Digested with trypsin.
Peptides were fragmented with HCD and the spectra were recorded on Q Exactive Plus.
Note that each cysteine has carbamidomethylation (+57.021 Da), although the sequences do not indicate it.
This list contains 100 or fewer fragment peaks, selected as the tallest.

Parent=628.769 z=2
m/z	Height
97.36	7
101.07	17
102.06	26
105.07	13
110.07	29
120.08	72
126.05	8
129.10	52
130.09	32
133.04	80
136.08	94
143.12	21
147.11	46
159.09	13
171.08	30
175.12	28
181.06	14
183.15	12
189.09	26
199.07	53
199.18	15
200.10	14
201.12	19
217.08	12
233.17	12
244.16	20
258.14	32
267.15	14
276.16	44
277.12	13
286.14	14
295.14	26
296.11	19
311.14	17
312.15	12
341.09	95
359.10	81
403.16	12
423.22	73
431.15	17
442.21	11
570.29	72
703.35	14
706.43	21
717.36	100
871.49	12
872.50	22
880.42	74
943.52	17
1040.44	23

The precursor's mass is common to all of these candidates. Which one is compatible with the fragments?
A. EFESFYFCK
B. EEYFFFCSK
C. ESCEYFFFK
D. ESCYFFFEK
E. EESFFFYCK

Candidate D. For the b and y ions, the match counts are 2 for A, 1 for B, 4 for C, 7 for D and 1 for E.

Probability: 99%
Labelled peaks: 102.06 [a1] | 120.08 [immonium F] | 129.10 [y1-H2O] | 130.09 [y1-NH3] | 133.04 [immonium C(cam)] | 136.08 [immonium Y] | 147.11 [y1] | 189.09 [a2] | 199.07 [b2-H2O] | 217.08 [b2] | 258.14 [y2-H2O] | 267.15 [int. FF-CO] | 276.16 [y2] | 277.12 [int. FE] | 295.14 [int. FF] | 311.14 [int. YF] | 359.10 [b3-H2O] | 423.22 [y3] | 442.21 [int. FFF] | 570.29 [y4] | 717.36 [y5] | 880.42 [y6]